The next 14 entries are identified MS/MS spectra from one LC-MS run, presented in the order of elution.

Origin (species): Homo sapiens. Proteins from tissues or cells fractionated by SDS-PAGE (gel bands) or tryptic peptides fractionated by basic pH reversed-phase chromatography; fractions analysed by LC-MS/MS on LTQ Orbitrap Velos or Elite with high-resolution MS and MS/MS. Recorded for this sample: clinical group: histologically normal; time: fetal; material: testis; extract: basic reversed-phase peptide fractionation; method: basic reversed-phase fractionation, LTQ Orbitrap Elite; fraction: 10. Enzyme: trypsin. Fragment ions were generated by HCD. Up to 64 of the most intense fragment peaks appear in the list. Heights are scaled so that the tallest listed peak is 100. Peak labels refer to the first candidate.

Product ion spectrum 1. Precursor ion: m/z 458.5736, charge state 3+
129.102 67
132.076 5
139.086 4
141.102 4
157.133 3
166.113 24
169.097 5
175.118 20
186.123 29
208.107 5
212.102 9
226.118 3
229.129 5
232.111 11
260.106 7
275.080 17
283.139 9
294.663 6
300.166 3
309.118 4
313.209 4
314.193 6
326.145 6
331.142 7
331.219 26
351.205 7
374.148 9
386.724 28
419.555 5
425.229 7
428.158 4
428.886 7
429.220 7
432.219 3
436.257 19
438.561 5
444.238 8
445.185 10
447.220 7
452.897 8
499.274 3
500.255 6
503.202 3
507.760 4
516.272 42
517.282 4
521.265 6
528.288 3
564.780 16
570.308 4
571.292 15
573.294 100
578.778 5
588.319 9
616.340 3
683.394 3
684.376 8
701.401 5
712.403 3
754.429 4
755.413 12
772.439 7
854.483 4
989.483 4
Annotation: 175.12 -> y1 +R; 331.22 -> y2 +R; 166.11 -> y2^2; 517.28 -> y4 +AD; 588.32 -> y5 +A; 294.66 -> y5^2; 701.40 -> y6 +I; 351.21 -> y6^2; 772.44 -> y7 +A; 386.72 -> y7^2; 436.26 -> y8^2 +V; 516.27 -> y9^2 +C[Carbamidomethyl]; 573.29 -> y10^2 +N; 425.23 -> y11^3 +K; 229.13 -> b2 +[Carbamyl]-GK; 503.20 -> b4 +NC[Carbamidomethyl]; 429.22 -> b8^2; 313.21 -> y2-18; 314.19 -> y2-17; 499.27 -> y4-18; 500.26 -> y4-17; 570.31 -> y5-18; 571.29 -> y5-17; 683.39 -> y6-18; 684.38 -> y6-17; 754.43 -> y7-18; 755.41 -> y7-17; 854.48 -> y8-17; 507.76 -> y9-17^2; 564.78 -> y10-17^2; 212.10 -> b2-17; 326.15 -> b3-17; 452.90 -> p-17^3; 232.11 -> C[Carbamidomethyl]V-28 internal; 260.11 -> C[Carbamidomethyl]V internal; 275.08 -> NC[Carbamidomethyl] internal; 331.14 -> C[Carbamidomethyl]VA internal; 374.15 -> NC[Carbamidomethyl]V internal; 445.19 -> NC[Carbamidomethyl]VA internal
Match: [Carbamyl]-GKNC[Carbamidomethyl]VAIAADRR
Conf.: 99%
Error: -0.3 ppm; Cleavages seen: 10 of 11; Protein's organism: Homo sapiens

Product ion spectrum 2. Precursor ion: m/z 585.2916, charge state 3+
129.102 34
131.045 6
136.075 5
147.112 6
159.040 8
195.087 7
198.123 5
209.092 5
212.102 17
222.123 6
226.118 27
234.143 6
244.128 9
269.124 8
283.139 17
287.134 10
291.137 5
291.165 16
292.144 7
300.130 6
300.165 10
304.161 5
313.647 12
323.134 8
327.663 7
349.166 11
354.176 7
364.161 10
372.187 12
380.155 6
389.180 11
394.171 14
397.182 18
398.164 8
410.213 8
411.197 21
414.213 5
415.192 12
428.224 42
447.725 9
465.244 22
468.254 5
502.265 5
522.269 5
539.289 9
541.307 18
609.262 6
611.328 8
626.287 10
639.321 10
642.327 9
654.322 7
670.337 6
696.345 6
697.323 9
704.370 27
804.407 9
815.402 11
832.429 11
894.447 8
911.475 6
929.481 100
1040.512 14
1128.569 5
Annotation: 147.11 -> y1 +K; 234.14 -> y2 +S; 291.17 -> y3 +G; 428.22 -> y4 +H; 541.31 -> y5 +L; 704.37 -> y6 +Y; 832.43 -> y7 +Q; 929.48 -> y8 +P; 465.24 -> y8^2; 1128.57 -> y10 +AQ; 670.34 -> y12^2 +PN; 159.04 -> b1 +[Carbamyl]-D; 287.13 -> b2 +K; 415.19 -> b3 +Q; 626.29 -> b5 +PN; 313.65 -> b5^2; 697.32 -> b6 +A; 349.17 -> b6^2; 129.10 -> y1-18; 410.21 -> y4-18; 411.20 -> y4-17; 815.40 -> y7-17; 911.48 -> y8-18; 1040.51 -> y9-17; 269.12 -> b2-18; 397.18 -> b3-18; 398.16 -> b3-17; 609.26 -> b5-17; 131.05 -> a1; 195.09 -> HG internal; 198.12 -> QP-28 internal; 212.10 -> PN internal; 226.12 -> QP internal; 283.14 -> PNA internal; 354.18 -> QPQ internal; 389.18 -> PQY internal; 414.21 -> YLH internal; 468.25 -> KQPN internal; 502.27 -> PQYL internal; 639.32 -> PQYLH internal; 696.35 -> PQYLHG internal; 136.08 -> Imm-Y
Match: [Carbamyl]-DKQPNAQPQYLHGSK
Conf.: 99%
Error: -0.8 ppm; Cleavages seen: 13 of 14; Protein's organism: Homo sapiens

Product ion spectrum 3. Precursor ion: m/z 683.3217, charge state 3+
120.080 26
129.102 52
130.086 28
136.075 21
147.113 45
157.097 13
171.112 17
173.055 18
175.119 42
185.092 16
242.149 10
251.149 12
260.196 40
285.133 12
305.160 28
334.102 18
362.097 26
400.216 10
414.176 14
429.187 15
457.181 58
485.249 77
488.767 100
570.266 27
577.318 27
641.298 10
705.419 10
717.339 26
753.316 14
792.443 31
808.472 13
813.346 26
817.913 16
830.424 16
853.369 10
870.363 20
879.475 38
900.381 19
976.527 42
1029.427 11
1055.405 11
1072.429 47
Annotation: 147.11 -> y1 +K; 260.20 -> y2 +I; 577.32 -> y5 +STE; 705.42 -> y6 +K; 792.44 -> y7 +S; 879.48 -> y8 +S; 976.53 -> y9 +P; 488.77 -> y9^2; 173.06 -> b1 +[Carbamyl]-E; 457.18 -> b3 +FH; 570.27 -> b4 +L; 813.35 -> b6 +NE; 900.38 -> b7 +S; 1072.43 -> b9 +GD; 129.10 -> y1-18; 130.09 -> y1-17; 1055.41 -> b9-17; 429.19 -> a3; 157.10 -> PS-28 internal; 185.09 -> PS internal; 251.15 -> HL internal; 285.13 -> FH internal; 400.22 -> PSSK internal; 120.08 -> Imm-F
Match: [Carbamyl]-EFHLNESGDPSSKSTEIK
Conf.: 99%
Error: -3.0 ppm; Cleavages seen: 12 of 17; Protein's organism: Homo sapiens

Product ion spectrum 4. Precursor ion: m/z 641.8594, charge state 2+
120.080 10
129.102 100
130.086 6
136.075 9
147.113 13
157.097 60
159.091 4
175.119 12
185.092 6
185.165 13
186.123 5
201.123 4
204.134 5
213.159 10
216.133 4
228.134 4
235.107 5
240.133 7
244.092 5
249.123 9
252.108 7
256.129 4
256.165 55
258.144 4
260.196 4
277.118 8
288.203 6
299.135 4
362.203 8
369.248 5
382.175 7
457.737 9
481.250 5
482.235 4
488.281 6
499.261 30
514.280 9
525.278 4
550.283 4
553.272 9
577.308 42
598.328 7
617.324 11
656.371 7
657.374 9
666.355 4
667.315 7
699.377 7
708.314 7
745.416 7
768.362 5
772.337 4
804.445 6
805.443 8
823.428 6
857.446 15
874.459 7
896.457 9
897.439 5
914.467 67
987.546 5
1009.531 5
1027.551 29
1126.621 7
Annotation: 147.11 -> y1 +K; 362.20 -> y3 +NT; 499.26 -> y4 +H; 598.33 -> y5 +V; 699.38 -> y6 +T; 857.45 -> y8 +GT; 914.47 -> y9 +G; 457.74 -> y9^2; 1027.55 -> y10 +L; 514.28 -> y10^2; 1126.62 -> y11 +V; 157.10 -> b1 +[Carbamyl]-I; 256.17 -> b2 +V; 369.25 -> b3 +L; 130.09 -> y1-17; 481.25 -> y4-18; 482.24 -> y4-17; 896.46 -> y9-18; 897.44 -> y9-17; 129.10 -> a1; 185.17 -> VL-28 internal; 201.12 -> TV internal; 213.16 -> VL internal; 228.13 -> LGG internal; 252.11 -> HN internal
Match: [Carbamyl]-IVLGGTTVHNTK
Conf.: 99%
Error: +0.1 ppm; Cleavages seen: 9 of 11; Protein's organism: Homo sapiens

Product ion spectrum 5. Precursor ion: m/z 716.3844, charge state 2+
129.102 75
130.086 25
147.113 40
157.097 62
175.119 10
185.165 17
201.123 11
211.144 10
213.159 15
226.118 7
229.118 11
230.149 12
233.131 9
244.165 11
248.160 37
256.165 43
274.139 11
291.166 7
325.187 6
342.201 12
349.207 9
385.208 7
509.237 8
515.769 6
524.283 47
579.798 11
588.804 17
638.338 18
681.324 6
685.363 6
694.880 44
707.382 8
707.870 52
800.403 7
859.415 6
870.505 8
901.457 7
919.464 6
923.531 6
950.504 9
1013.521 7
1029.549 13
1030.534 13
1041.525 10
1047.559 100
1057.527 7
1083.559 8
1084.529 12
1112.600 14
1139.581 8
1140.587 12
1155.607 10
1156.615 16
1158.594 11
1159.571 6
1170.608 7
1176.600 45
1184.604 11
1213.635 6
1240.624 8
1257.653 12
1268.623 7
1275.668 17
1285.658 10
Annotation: 147.11 -> y1 +K; 248.16 -> y2 +T; 349.21 -> y3 +T; 509.24 -> y4 +C[Carbamidomethyl]; 681.32 -> y6 +AT; 950.50 -> y8 +LR; 1047.56 -> y9 +P; 524.28 -> y9^2; 1176.60 -> y10 +E; 588.80 -> y10^2; 1275.67 -> y11 +V; 638.34 -> y11^2; 157.10 -> b1 +[Carbamyl]-L; 256.17 -> b2 +V; 385.21 -> b3 +E; 923.53 -> b8; 1083.56 -> b9 +C[Carbamidomethyl]; 1184.60 -> b10 +T; 1285.66 -> b11 +T; 130.09 -> y1-17; 230.15 -> y2-18; 1029.55 -> y9-18; 1030.53 -> y9-17; 515.77 -> y9-17^2; 1158.59 -> y10-18; 1159.57 -> y10-17; 579.80 -> y10-18^2; 1257.65 -> y11-18; 1268.62 -> b11-17; 129.10 -> a1; 1156.62 -> a10; 707.38 -> p-18^2; 707.87 -> p-17^2; 201.12 -> VE-28 internal; 211.14 -> PL internal; 229.12 -> VE internal
Match: [Carbamyl]-LVEPLRATC[Carbamidomethyl]TTK
Conf.: 99%
Error: -0.6 ppm; Cleavages seen: 9 of 11; Protein's organism: Homo sapiens

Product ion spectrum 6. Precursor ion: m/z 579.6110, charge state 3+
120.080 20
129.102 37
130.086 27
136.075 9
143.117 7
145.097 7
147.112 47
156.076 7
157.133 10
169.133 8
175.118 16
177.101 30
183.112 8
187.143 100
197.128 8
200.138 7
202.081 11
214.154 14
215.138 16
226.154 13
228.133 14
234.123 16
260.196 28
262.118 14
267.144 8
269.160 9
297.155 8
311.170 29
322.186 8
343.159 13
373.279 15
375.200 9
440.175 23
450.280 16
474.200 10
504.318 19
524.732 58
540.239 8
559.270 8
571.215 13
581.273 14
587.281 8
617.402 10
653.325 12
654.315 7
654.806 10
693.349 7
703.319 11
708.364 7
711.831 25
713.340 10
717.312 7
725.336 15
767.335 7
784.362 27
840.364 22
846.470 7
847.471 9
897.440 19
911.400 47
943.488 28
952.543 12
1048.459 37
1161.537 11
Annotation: 175.12 -> y1 +R; 322.19 -> y2 +F; 450.28 -> y3 +K; 725.34 -> y5 +C[Carbamidomethyl]D; 840.36 -> y6 +D; 911.40 -> y7 +A; 1048.46 -> y8 +H; 524.73 -> y8^2; 1161.54 -> y9 +L; 581.27 -> y9^2; 654.81 -> y10^2 +F; 711.83 -> y11^2 +N; 202.08 -> b2 +[Carbamyl]-GT; 703.32 -> y11-17^2; 297.16 -> b3-18; 375.20 -> INF internal; 120.08 -> Imm-F
Match: [Carbamyl]-GTINFLHADC[Carbamidomethyl]DKFR
Conf.: 99%
Error: +0.7 ppm; Cleavages seen: 11 of 13; Protein's organism: Homo sapiens

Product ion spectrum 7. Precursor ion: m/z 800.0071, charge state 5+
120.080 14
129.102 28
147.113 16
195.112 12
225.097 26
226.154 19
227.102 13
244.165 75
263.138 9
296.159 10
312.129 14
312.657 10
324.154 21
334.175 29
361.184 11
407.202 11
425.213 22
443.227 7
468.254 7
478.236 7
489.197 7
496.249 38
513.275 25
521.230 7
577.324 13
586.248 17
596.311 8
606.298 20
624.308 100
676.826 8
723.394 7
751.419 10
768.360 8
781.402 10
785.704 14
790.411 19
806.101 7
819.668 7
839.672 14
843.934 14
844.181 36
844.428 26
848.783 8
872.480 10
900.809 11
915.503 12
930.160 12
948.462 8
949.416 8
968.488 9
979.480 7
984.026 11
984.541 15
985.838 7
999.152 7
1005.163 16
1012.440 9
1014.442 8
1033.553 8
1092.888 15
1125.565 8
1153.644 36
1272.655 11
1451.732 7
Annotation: 147.11 -> y1 +K; 244.17 -> y2 +P; 872.48 -> y8; 751.42 -> y13^2; 915.50 -> y16^2 +AEK; 984.03 -> y17^2 +H; 848.78 -> y22^3; 900.81 -> y24^3 +GV; 1451.73 -> y26^2 +DS; 225.10 -> b2 +SH; 312.13 -> b3 +S; 425.21 -> b4 +L; 496.25 -> b5 +A; 624.31 -> b6 +Q; 312.66 -> b6^2; 361.18 -> b7^2 +P; 129.10 -> y1-18; 226.15 -> y2-18; 407.20 -> b4-18; 478.24 -> b5-18; 606.30 -> b6-18; 468.25 -> a5; 596.31 -> a6; 195.11 -> PP internal; 227.10 -> PE internal; 324.15 -> PPE internal; 489.20 -> PEFD internal; 586.25 -> PPEFD internal; 120.08 -> Imm-F
Match: SHSLAQPPEFDSGVETFSIHAEKPKYQINNISTVPK
Conf.: 90%
Error: -1.8 ppm; Cleavages seen: 15 of 35; Protein's organism: Homo sapiens

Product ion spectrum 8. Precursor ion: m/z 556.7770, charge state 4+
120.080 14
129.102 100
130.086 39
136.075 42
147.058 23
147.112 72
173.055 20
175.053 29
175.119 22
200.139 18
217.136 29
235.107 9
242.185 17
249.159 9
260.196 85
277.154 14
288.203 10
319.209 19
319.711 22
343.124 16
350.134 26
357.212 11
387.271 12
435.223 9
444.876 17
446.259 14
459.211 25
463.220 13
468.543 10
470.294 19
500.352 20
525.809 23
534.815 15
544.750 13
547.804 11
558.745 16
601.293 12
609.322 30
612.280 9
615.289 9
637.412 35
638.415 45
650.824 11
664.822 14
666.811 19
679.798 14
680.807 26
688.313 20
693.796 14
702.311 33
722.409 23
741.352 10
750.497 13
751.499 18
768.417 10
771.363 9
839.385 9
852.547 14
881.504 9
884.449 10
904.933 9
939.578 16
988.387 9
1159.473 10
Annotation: 147.11 -> y1 +K; 260.20 -> y2 +I; 446.26 -> y4 +AD; 609.32 -> y5 +Y; 722.41 -> y6 +L; 904.93 -> y15^2; 175.05 -> b1 +[Carbamyl]-M; 702.31 -> b11^2; 468.54 -> b11^3; 129.10 -> y1-18; 130.09 -> y1-17; 242.19 -> y2-18; 357.21 -> y3-18; 693.80 -> b11-17^2; 147.06 -> a1; 350.13 -> YAD internal; 463.22 -> LYAD internal; 120.08 -> Imm-F; 136.08 -> Imm-Y
Match: [Carbamyl]-MLKDKFNEC[Carbamidomethyl]GHVLYADIK
Conf.: 90%
Error: -1.2 ppm; Cleavages seen: 8 of 17; Protein's organism: Homo sapiens

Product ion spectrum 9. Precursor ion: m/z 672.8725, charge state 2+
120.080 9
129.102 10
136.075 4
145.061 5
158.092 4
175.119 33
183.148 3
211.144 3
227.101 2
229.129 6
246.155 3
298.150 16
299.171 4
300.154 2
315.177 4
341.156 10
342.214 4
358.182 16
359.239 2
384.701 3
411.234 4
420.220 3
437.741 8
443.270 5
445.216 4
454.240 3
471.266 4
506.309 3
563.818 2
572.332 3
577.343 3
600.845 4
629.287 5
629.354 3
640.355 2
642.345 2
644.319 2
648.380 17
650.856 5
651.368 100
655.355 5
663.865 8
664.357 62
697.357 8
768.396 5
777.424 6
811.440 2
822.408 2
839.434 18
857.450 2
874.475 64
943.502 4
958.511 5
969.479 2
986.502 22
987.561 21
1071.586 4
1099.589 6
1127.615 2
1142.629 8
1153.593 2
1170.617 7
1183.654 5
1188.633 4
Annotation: 175.12 -> y1 +R; 246.16 -> y2 +A; 359.24 -> y3 +L; 506.31 -> y4 +F; 577.34 -> y5 +A; 648.38 -> y6 +A; 777.42 -> y7 +E; 874.48 -> y8 +P; 437.74 -> y8^2; 987.56 -> y9 +L; 572.33 -> y10^2 +R; 600.85 -> y11^2 +G; 145.06 -> b1 +[Carbamyl]-T; 358.18 -> b3 +GR; 471.27 -> b4 +L; 697.36 -> b6 +PE; 768.40 -> b7 +A; 384.70 -> b7^2; 839.43 -> b8 +A; 420.22 -> b8^2; 986.50 -> b9 +F; 1099.59 -> b10 +L; 1170.62 -> b11 +A; 158.09 -> y1-17; 229.13 -> y2-17; 342.21 -> y3-17; 857.45 -> y8-17; 563.82 -> y10-17^2; 1183.65 -> y11-17; 341.16 -> b3-17; 454.24 -> b4-17; 822.41 -> b8-17; 969.48 -> b9-17; 1153.59 -> b11-17; 443.27 -> a4; 811.44 -> a8; 958.51 -> a9; 1071.59 -> a10; 1142.63 -> a11; 663.87 -> p-18^2; 664.36 -> p-17^2; 183.15 -> LP-28 internal; 211.14 -> LP internal; 227.10 -> PE internal; 120.08 -> Imm-F
Match: [Carbamyl]-TGRLPEAAFLAR
Conf.: 99%
Error: -0.4 ppm; Cleavages seen: 11 of 11; Protein's organism: Homo sapiens

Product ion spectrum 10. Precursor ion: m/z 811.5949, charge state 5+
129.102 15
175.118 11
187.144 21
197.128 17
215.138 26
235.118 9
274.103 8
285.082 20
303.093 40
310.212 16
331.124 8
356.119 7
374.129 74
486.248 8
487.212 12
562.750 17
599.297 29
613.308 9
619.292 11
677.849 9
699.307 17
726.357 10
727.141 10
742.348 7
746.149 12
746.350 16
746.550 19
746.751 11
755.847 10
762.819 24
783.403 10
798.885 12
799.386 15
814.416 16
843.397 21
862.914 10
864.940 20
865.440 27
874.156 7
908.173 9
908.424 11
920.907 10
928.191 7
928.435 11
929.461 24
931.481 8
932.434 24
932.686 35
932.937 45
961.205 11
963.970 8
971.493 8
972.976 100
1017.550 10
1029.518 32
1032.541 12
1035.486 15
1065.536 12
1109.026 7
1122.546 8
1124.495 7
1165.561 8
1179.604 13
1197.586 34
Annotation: 175.12 -> y1 +R; 613.31 -> y4 +QFY; 742.35 -> y5 +E; 843.40 -> y6 +T; 971.49 -> y7 +K; 486.25 -> y7^2; 1197.59 -> y9 +PE; 599.30 -> y9^2; 798.89 -> y13^2; 1035.49 -> y17^2; 1109.03 -> y18^2 +F; 1165.56 -> y19^2 +L; 746.15 -> y31^5; 215.14 -> b2 +LT; 726.36 -> b13^2; 862.91 -> b15^2 +IC[Carbamidomethyl]; 197.13 -> b2-18; 310.21 -> b3-18; 187.14 -> a2; 746.35 -> y31^5 iso1; 746.55 -> y31^5 iso2; 746.75 -> y31^5 iso3; 799.39 -> y13^2 iso1
Match: LTLPHSIRSDSEDIC[Carbamidomethyl]LFTKDEPNSTPEKTEQFYR
Conf.: 90%
Error: -1.1 ppm; Cleavages seen: 13 of 33; Protein's organism: Homo sapiens

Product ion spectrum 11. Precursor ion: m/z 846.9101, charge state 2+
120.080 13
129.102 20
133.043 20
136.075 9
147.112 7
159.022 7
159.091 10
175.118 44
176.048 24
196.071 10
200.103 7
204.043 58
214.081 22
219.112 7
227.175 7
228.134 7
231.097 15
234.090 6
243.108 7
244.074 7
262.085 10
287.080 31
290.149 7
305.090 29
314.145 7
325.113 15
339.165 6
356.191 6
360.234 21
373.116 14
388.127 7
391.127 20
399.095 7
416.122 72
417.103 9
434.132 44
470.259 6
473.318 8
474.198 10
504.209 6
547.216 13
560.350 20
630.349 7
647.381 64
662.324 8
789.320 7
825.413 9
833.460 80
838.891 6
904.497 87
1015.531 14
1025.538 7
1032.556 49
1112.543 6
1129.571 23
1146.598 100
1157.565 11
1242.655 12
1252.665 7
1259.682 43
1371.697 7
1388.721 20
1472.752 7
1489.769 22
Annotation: 175.12 -> y1 +R; 360.23 -> y3 +GK; 473.32 -> y4 +L; 560.35 -> y5 +S; 647.38 -> y6 +S; 833.46 -> y7 +W; 904.50 -> y8 +A; 1032.56 -> y9 +Q; 1146.60 -> y10 +N; 1259.68 -> y11 +L; 630.35 -> y11^2; 1388.72 -> y12 +E; 1489.77 -> y13 +T; 204.04 -> b1 +[Carbamyl]-C[Carbamidomethyl]; 305.09 -> b2 +T; 434.13 -> b3 +E; 547.22 -> b4 +L; 789.32 -> b6 +NQ; 1015.53 -> y9-17; 1129.57 -> y10-17; 1242.66 -> y11-17; 1371.70 -> y12-17; 1472.75 -> y13-17; 287.08 -> b2-18; 416.12 -> b3-18; 176.05 -> a1; 200.10 -> QA internal; 228.13 -> LN internal; 231.10 -> TE internal; 243.11 -> NQ internal; 314.15 -> NQA internal; 356.19 -> LNQ internal; 133.04 -> Imm-C(cam); 159.09 -> Imm-W
Match: [Carbamyl]-C[Carbamidomethyl]TELNQAWSSLGKR
Conf.: 99%
Error: +0.4 ppm; Cleavages seen: 12 of 13; Protein's organism: Homo sapiens

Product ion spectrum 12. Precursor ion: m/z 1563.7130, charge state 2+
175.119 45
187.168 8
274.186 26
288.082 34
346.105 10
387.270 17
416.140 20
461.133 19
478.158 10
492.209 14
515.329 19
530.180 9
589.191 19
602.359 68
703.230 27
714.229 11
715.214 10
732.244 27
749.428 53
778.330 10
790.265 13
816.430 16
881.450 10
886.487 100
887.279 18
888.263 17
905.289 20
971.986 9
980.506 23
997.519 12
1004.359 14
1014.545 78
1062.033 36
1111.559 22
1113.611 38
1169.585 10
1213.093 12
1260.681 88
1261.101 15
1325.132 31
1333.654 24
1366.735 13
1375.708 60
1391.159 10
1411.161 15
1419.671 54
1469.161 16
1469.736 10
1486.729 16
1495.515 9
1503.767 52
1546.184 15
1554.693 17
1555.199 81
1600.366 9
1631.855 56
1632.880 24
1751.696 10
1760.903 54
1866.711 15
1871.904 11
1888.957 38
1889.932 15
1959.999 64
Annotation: 175.12 -> y1 +R; 274.19 -> y2 +V; 387.27 -> y3 +I; 515.33 -> y4 +Q; 602.36 -> y5 +S; 749.43 -> y6 +F; 886.49 -> y7 +H; 1014.55 -> y8 +Q; 1113.61 -> y9 +V; 1260.68 -> y10 +F; 1375.71 -> y11 +D; 1503.77 -> y12 +Q; 1631.86 -> y13 +K; 816.43 -> y13^2; 1760.90 -> y14 +E; 1888.96 -> y15 +Q; 1960.00 -> y16 +A; 980.51 -> y16^2; 1062.03 -> y17^2 +Y; 1111.56 -> y18^2 +V; 1333.65 -> y22^2; 1391.16 -> y23^2 +D; 1419.67 -> y24^2 +G; 997.52 -> y8-17; 1486.73 -> y12-17; 971.99 -> y16-17^2; 1261.10 -> y21-17^2; 1325.13 -> y22-17^2; 1411.16 -> y24-17^2; 1555.20 -> p-17^2; 492.21 -> YAQE internal
Match: [Carbamyl]-MNGDQNSDVYAQEKQDFVQHFSQIVR
Conf.: 99%
Error: -4.7 ppm; Cleavages seen: 21 of 25; Protein's organism: Homo sapiens

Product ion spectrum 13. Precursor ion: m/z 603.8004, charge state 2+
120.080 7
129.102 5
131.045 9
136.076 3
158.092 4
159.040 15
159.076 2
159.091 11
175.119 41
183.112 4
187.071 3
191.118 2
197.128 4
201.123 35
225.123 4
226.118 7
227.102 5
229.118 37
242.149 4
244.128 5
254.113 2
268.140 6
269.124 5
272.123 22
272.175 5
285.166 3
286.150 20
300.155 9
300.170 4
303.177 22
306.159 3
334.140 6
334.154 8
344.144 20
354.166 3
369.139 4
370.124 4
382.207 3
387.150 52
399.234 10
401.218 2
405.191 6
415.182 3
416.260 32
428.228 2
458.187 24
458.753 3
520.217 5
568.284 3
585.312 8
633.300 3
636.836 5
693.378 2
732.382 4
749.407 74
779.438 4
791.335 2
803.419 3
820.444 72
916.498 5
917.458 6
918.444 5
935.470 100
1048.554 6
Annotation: 175.12 -> y1 +R; 303.18 -> y2 +Q; 416.26 -> y3 +L; 749.41 -> y5 +FW; 820.44 -> y6 +A; 935.47 -> y7 +D; 1048.55 -> y8 +I; 159.04 -> b1 +[Carbamyl]-D; 272.12 -> b2 +I; 387.15 -> b3 +D; 458.19 -> b4 +A; 791.34 -> b6 +FW; 158.09 -> y1-17; 285.17 -> y2-18; 286.15 -> y2-17; 399.23 -> y3-17; 585.31 -> y4-17; 732.38 -> y5-17; 803.42 -> y6-17; 917.46 -> y7-18; 918.44 -> y7-17; 254.11 -> b2-18; 369.14 -> b3-18; 131.05 -> a1; 244.13 -> a2; 159.08 -> DA-28 internal; 187.07 -> DA internal; 201.12 -> ID-28 internal; 229.12 -> ID internal; 242.15 -> LQ internal; 272.18 -> WL-28 internal; 300.16 -> IDA internal; 300.17 -> WL internal; 306.16 -> FW-28 internal; 334.14 -> DAF internal; 334.15 -> FW internal; 405.19 -> AFW internal; 428.23 -> WLQ internal; 520.22 -> DAFW internal; 120.08 -> Imm-F; 159.09 -> Imm-W
Match: [Carbamyl]-DIDAFWLQR
Conf.: 99%
Error: +2.8 ppm; Cleavages seen: 7 of 8; Protein's organism: Homo sapiens

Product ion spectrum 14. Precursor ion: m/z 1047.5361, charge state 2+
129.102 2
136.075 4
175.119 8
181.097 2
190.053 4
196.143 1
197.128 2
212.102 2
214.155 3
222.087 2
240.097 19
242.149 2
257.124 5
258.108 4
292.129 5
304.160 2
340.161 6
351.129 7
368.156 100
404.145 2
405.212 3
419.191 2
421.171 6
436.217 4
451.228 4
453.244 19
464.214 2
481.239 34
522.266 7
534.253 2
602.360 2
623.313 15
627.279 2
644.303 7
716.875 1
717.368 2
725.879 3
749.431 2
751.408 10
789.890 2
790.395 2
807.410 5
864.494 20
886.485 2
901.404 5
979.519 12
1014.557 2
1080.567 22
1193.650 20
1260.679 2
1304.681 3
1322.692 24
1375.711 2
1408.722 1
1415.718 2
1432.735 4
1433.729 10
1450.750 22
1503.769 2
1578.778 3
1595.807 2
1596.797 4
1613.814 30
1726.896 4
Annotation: 175.12 -> y1 +R; 304.16 -> y2 +E; 451.23 -> y3 +F; 522.27 -> y4 +A; 623.31 -> y5 +T; 751.41 -> y6 +K; 864.49 -> y7 +L; 979.52 -> y8 +D; 1080.57 -> y9 +T; 1193.65 -> y10 +L; 1322.69 -> y11 +E; 1450.75 -> y12 +Q; 725.88 -> y12^2; 1613.81 -> y13 +Y; 807.41 -> y13^2; 1726.90 -> y14 +I; 240.10 -> b2 +[Gln->pyro-Glu]-QQ; 368.16 -> b3 +Q; 481.24 -> b4 +I; 644.30 -> b5 +Y; 901.40 -> b7 +QE; 1304.68 -> y11-18; 1432.74 -> y12-18; 1433.73 -> y12-17; 716.88 -> y12-18^2; 717.37 -> y12-17^2; 1595.81 -> y13-18; 1596.80 -> y13-17; 222.09 -> b2-18; 351.13 -> b3-17; 464.21 -> b4-17; 627.28 -> b5-17; 212.10 -> a2; 340.16 -> a3; 453.24 -> a4; 214.16 -> QI-28 internal; 242.15 -> QI internal; 257.12 -> QQ internal; 258.11 -> QE internal; 292.13 -> YQ internal; 405.21 -> QIY internal; 421.17 -> YQE internal; 534.25 -> IYQE internal; 136.08 -> Imm-Y
Match: [Gln->pyro-Glu]-QQQIYQELTDLKTAFER
Conf.: 90%
Error: +7.0 ppm; Cleavages seen: 15 of 16; Protein's organism: Homo sapiens